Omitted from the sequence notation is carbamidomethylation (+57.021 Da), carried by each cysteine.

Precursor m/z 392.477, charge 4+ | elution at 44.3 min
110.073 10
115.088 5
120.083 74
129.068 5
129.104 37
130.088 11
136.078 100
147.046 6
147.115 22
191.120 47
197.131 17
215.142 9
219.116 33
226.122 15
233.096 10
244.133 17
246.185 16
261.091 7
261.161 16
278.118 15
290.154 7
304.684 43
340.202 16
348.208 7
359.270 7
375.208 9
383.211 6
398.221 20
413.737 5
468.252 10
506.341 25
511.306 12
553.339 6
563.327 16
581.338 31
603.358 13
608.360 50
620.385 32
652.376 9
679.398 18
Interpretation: EIDKLAAFAPLHNK
Posterior probability: 99%
Other contenders: none
Mods: none
Elemental formula: C72H115N19O20
Share of listed intensity explained: 62%
Protein match: Acetate kinase (ackA, A0A1D2LLN0)
Precursor neutral mass: 1565.879 Da
Residues whose order the peaks leave open: E1-A7
Ion assignments: 110.07 -> immonium H | 120.08 -> immonium F | 129.10 -> y1-H2O | 130.09 -> y1-NH3 | 147.12 -> y1 | 191.12 -> int. AF-CO | 215.14 -> a2 | 219.12 -> int. AF | 244.13 -> y2-NH3 | 261.16 -> y2 | 290.15 -> int. AAF | 304.68 -> y5++ | 340.20 -> y6++ | 348.21 -> int. PLH | 398.22 -> y3 | 413.74 -> y7++ | 468.25 -> b4-H2O | 511.31 -> y4 | 581.34 -> b5-H2O | 608.36 -> y5 | 652.38 -> b6-H2O | 679.40 -> y6

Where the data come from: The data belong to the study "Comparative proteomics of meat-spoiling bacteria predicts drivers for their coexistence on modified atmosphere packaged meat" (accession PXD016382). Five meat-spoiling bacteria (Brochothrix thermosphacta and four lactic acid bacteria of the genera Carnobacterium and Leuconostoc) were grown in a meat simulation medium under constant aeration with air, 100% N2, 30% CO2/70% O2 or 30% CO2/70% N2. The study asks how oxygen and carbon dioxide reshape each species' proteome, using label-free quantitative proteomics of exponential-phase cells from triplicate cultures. Sample details: material: bacterial cells; medium: meat simulation medium; time: exponential growth phase. Digestion was done with trypsin. Instrument used: Q Exactive HF-X. Fragmentation used: HCD.